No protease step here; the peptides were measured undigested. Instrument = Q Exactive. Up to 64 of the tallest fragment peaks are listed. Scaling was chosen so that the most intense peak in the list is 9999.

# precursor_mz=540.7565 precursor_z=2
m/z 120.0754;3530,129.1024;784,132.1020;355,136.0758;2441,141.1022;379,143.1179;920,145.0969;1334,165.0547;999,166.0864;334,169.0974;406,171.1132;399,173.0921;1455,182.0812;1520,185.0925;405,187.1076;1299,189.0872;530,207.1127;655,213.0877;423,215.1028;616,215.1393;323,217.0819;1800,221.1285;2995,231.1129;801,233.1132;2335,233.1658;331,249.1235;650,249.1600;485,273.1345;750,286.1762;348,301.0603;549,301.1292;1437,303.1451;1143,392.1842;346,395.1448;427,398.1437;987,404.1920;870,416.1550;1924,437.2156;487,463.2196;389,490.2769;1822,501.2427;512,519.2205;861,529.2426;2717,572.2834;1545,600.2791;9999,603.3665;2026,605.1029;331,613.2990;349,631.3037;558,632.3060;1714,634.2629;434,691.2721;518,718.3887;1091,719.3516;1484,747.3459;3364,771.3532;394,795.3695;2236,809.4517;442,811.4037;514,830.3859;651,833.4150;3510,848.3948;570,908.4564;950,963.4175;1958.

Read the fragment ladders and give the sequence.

Neutral mass 1079.498 Da (precursor m/z 540.7565, 2+).

Here is the b series, read from the N-terminus and starting from a proton (1.007):
b2 301.1292: +300.1219 = possibly H + Y, or N + W (order not shown)
b3 416.1550: +115.0258 = D
b4 529.2426: +113.0876 = L/I
b5 600.2791: +71.0365 = A
b6 747.3459: +147.0668 = F
b7 848.3948: +101.0489 = T
b8 963.4175: +115.0227 = D
From the last b ion to the whole peptide (MH+, less water): 99.08 = V

Sequence with mass gaps: {300.1219}DLAFTDV. I and L are not distinguished.

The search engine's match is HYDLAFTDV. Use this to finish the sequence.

300.1219: HY, 300.122 by calculation
Whole peptide: calculated 1079.492 Da, measured 1079.498.

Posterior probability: 0.99
Peaks accounted for: imm Y (136.0758) | y2-H2O (215.1028) | y2 (233.1132) | a2 (273.1345) | b2 (301.1292) | internal YDL (392.1842) | b3-H2O (398.1437) | b3 (416.1550) | y4-H2O (463.2196) | a4 (501.2427) | b4 (529.2426) | a5 (572.2834) | b5 (600.2791) | a6 (719.3516) | b6 (747.3459) | b7-H2O (830.3859) | b7 (848.3948) | b8 (963.4175)